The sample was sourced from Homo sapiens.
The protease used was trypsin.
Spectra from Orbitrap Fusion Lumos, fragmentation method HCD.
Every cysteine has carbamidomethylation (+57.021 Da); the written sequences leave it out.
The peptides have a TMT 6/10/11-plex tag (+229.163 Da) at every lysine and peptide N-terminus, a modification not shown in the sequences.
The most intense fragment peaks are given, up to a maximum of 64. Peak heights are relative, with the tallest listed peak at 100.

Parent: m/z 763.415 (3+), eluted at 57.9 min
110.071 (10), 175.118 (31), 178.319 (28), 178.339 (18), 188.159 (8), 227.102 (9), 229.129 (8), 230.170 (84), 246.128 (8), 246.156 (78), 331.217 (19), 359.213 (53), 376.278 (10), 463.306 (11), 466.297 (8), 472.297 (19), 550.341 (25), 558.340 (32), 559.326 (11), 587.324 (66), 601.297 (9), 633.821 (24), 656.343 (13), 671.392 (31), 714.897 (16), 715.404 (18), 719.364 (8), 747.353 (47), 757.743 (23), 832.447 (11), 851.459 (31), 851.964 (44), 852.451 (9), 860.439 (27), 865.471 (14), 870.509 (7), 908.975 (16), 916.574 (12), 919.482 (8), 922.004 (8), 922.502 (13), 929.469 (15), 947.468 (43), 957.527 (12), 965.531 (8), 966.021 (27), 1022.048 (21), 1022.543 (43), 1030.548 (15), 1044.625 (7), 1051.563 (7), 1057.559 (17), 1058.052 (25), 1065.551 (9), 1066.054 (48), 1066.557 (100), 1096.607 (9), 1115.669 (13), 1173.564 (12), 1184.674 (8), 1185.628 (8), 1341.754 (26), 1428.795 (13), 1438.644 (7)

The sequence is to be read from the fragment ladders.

Taking the precursor at m/z 763.415 with its charge of 3+, we get a neutral mass of 2287.223 Da.

Reading from the C-terminal end, the y series starts at water plus a proton (19.018):
y1 175.118: +156.100 = R
y2 246.156: +71.038 = A
y(n) 559.326: +313.170 = a gap that this step does not resolve
y(n) 916.574: +357.248 = K(+229.16)
y(n) 1044.625: +128.051 = Q
y(n) 1115.669: +71.044 = A
y(n) 1341.754: +226.085 = perhaps E + P (order unknown)
y(n) 1428.795: +87.041 = S
Last y ion to MH+: 859.44 = a gap that this step does not resolve

The b-ion series, read from the N-terminus, with a start of 1.007 (one proton):
b1 359.213: +358.206 = E with the terminal +229.16
b2 472.297: +113.084 = L/I
b3 587.324: +115.027 = D
b4 747.353: +160.029 = C(+57.02)
b5 860.439: +113.086 = L/I
b6 947.468: +87.029 = S
b8 1173.564: +226.096 = perhaps E + P (order unknown)

These singly charged ions give only part of the sequence: ELDCLS<gap 226.096>AQK<gap 313.170>AR. Leu and Ile weigh the same, so both are written L.

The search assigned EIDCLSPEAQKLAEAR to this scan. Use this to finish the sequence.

The gap of 226.096 is PE, calculated 226.095.
The gap of 313.170 is LAE, calculated 313.164.
The whole peptide comes to 2287.225 Da, against 2287.223 measured.

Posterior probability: 99%
Fragment assignments:
y1: 175.118
y2: 246.156
y5: 559.326
y6: 916.574
y7: 1044.625
y8: 1115.669
y8++: 558.340
y10: 1341.754
y10++: 671.392
y11: 1428.795
y11++: 714.897
y13++: 851.459
y14++: 908.975
y15++: 965.531
b1: 359.213
b2: 472.297
b3: 587.324
b4: 747.353
b5: 860.439
b6: 947.468
b8: 1173.564
b11++: 865.471
b12++: 922.004
b13++: 957.527
b14++: 1022.048
b15++: 1057.559
y2-NH3: 229.129
b6-H2O: 929.469
a1: 331.217
a5: 832.447
parent-NH3+++: 757.743
internal-PE: 227.102
whole tag: 230.170
y11++ isotope: 715.404
y13++ isotope: 851.964
b12++ isotope: 922.502
b14++ isotope: 1022.543
b15++ isotope: 1058.052